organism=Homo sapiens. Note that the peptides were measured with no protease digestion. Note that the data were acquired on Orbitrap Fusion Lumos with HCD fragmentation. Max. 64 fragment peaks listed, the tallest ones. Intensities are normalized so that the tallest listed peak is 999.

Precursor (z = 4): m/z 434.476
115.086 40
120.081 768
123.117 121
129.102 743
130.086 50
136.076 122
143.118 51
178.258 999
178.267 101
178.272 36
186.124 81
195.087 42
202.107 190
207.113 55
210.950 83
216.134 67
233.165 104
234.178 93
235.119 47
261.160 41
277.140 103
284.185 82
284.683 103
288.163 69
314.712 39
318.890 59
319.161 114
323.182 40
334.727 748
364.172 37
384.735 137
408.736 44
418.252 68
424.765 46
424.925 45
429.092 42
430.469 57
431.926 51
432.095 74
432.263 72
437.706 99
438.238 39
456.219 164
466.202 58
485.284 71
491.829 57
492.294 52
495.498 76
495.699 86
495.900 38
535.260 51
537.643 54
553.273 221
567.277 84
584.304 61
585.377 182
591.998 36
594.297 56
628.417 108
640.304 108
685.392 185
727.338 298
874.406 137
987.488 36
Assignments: 120.081 (imm(F)) | 727.338 (y7) | 553.273 (y5) | 456.219 (y4) | 874.406 (y8) | 319.161 (y3) | 640.304 (y6) | 277.140 (y5^2+) | 437.706 (y8^2+) | 216.134 (b2) | 535.260 (y5-18) | 323.182 (internal HGK) | 364.172 (y7^2+) | 987.488 (y9)
ID: KSKEFQLFSSPHGKD
Reliability: firm, 99%
PTMs: none
Monoisotopic mass: 1733.8737 Da
Bond coverage: 8 of 14
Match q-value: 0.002
Species: Homo sapiens
Measured neutral mass: 1733.875 Da